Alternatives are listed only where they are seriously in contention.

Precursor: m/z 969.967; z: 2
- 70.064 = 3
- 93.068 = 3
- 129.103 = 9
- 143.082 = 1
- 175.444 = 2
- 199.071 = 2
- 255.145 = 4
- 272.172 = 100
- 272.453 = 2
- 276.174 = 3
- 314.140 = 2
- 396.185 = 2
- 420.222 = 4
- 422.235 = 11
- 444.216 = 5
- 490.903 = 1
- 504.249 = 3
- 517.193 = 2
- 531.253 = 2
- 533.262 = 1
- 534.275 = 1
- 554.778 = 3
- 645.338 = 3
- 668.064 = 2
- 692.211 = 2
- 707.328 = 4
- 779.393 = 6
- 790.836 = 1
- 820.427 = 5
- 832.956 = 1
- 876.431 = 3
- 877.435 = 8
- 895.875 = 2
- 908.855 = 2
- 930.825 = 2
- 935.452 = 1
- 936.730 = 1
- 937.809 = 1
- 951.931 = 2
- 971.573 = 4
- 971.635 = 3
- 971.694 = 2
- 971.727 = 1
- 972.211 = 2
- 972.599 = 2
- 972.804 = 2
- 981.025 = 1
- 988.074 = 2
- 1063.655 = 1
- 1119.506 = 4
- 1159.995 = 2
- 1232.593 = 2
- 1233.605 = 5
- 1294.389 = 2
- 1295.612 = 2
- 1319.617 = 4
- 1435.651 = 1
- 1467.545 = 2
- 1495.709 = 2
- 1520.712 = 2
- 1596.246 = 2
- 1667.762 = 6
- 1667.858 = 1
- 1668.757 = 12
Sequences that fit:
  FKAGESSLGGEMTISGDPR (98%)
Modified residues: none
Calculated monoisotopic mass: 1937.9153 Da
Share of listed intensity explained: 60%
Taxon: Equus caballus
Measured neutral mass: 1937.919 Da
Ion assignments:
70.06  imm. P
255.15  y2-17
272.17  y2
276.17  b2
444.22  y4
531.25  y5
533.26  b5
707.33  b7
820.43  b8
876.43  y8
877.44  b9
1119.51  y11
1232.59  y12
1295.61  b13
1319.62  y13
1495.71  b15
1667.76  b17
1668.76  b17 13C

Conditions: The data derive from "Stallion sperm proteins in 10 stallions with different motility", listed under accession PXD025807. The sample was obtained from Equus caballus. Sample details: material: spermatozoa; method: reversed-phase UHPLC, positive ESI, Q-TOF, auto MS/MS, label-free. The proteins had been digested by trypsin. The method of fragmentation was CID.